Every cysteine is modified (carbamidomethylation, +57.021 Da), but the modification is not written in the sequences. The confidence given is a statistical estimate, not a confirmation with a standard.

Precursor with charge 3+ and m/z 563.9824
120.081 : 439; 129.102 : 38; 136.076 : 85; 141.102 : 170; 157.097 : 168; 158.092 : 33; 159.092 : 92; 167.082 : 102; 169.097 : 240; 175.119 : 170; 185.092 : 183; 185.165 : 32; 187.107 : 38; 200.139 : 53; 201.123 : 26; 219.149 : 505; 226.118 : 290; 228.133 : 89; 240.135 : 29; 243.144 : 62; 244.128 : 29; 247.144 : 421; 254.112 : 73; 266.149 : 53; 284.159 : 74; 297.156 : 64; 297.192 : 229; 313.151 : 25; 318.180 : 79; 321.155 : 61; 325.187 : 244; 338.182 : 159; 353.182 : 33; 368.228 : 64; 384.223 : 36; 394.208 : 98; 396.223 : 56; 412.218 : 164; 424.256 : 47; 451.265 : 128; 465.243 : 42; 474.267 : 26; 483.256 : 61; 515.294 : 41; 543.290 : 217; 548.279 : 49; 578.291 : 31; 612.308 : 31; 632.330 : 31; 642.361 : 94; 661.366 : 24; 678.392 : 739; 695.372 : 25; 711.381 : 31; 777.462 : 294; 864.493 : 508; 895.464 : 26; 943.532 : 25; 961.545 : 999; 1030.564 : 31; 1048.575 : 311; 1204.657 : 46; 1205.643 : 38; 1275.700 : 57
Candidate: VFAPAGVSPSVLNLYR
Chance of being right: 99%
PTMs: none; Formula: C79H124N20O21; Monoisotopic mass: 1688.9250 Da; Precursor mass error: +0.2 ppm; Bonds covered: 13 of 15; Protein's organism: Danio rerio; Order not shown by the fragments: V1-F2, L12-N13
Annotation: 120.081 F immonium; 129.102 int. GV-CO; 136.076 Y immonium; 141.102 int. AP-CO; 157.097 int. GV; 158.092 y1-NH3; 167.082 int. SP-H2O; 169.097 int. AP; 175.119 y1; 185.092 int. SP; 187.107 int. VS; 200.139 int. LN-CO; 219.149 a2; 226.118 int. PAG; 228.133 int. LN; 240.135 int. APA; 244.128 int. GVS; 247.144 b2; 266.149 int. VSP-H2O; 284.159 int. VSP; 297.156 int. APAG; 318.180 b3; 321.155 y2-NH3; 325.187 int. PAGV; 338.182 y2; 412.218 int. PAGVS; 451.265 y3; 515.294 a6; 543.290 b6; 548.279 y4-NH3; 642.361 b7; 661.366 y5-NH3; 678.392 y5; 711.381 b8-H2O; 777.462 y6; 864.493 y7; 895.464 b10-H2O; 943.532 y8-H2O; 961.545 y8; 1030.564 y9-H2O; 1048.575 y9; 1204.657 y11; 1275.700 y12

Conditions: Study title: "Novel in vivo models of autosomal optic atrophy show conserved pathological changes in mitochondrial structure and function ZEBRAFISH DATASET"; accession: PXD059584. The sample was obtained from Danio rerio. Experimental condition: material: larval heads. The digest was prepared with trypsin. MS instrument: Q Exactive. Multiply charged fragments may be listed at their singly charged m/z, since the data were charge-deconvoluted.